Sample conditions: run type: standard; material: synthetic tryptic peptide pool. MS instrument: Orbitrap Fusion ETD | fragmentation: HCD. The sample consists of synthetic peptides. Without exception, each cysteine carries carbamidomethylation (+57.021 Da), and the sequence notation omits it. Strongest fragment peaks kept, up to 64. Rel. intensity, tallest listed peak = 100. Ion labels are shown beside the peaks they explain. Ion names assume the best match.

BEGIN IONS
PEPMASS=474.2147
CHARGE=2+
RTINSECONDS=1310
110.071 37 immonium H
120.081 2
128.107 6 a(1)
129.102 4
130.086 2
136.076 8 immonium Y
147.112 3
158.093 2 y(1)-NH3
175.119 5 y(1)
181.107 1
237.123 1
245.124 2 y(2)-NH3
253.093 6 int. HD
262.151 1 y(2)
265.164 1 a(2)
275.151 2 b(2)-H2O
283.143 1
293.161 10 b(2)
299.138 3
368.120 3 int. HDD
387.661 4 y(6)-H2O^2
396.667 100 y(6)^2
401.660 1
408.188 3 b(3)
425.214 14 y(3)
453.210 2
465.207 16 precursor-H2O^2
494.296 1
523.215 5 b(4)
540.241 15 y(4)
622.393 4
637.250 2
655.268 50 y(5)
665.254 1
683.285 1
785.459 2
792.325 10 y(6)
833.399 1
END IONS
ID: (ac)-LHDDYSR
Confidence: 0.90
Error: +0.4 ppm | Intensity explained: 90% | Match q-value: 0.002